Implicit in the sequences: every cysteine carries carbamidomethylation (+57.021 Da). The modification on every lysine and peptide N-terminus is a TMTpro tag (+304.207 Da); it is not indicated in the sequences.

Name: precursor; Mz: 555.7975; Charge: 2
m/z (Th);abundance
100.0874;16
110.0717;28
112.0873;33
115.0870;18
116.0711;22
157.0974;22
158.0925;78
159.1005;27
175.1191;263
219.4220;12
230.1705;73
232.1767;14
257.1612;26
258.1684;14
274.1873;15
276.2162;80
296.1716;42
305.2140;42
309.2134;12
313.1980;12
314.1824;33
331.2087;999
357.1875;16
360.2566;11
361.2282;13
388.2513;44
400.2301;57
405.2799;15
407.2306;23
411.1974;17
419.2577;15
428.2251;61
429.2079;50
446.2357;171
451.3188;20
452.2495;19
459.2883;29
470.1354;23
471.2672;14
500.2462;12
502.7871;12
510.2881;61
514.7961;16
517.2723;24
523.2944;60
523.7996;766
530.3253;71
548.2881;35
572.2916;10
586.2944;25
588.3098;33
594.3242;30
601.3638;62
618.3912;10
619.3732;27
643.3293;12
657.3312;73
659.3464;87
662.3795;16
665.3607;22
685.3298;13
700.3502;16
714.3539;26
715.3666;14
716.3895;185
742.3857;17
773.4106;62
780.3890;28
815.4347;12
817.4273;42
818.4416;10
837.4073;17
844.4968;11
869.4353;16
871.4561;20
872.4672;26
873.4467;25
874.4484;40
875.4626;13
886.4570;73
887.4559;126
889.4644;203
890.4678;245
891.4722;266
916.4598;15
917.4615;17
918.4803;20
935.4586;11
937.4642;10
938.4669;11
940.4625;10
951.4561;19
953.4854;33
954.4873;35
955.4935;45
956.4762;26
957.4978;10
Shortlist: {"M[Oxidation]AAAN[Deamidated]GVR": 0.99}
PTMs: oxidation on M1 and deamidation on N5
Elemental formula: C39[13C]7H80N12[15N]2O15S
Monoisotopic mass: 1109.5824 Da
Error: -1.7 ppm
Share of listed intensity explained: 57%
Residues whose order the peaks leave open: none
Peak assignments:
| m/z | ion |
|---|---|
| 112.0873 | imm. R-NH3 |
| 158.0925 | y1-NH3 |
| 175.1191 | y1 |
| 257.1612 | y2-NH3 |
| 274.1873 | y2 |
| 305.2140 | intact tag |
| 313.1980 | y3-H2O |
| 314.1824 | y3-NH3 |
| 331.2087 | y3 |
| 428.2251 | y4-H2O |
| 429.2079 | y4-NH3 |
| 446.2357 | y4 |
| 452.2495 | b1 |
| 459.2883 | b2-CH4SO |
| 500.2462 | y5-NH3 |
| 517.2723 | y5 |
| 523.7996 | prec-CH4SO 2+ |
| 530.3253 | b3-CH4SO |
| 588.3098 | y6 |
| 594.3242 | b3 |
| 601.3638 | b4-CH4SO |
| 659.3464 | y7 |
| 665.3607 | b4 |
| 716.3895 | b5-CH4SO |
| 773.4106 | b6-CH4SO |
| 780.3890 | b5 |
| 837.4073 | b6 |

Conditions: The sample is from Arabidopsis thaliana. Sample conditions: material: seedlings; medium: MS solid medium. Digested with trypsin. Mass spectrometer Q Exactive HF, fragmentation HCD.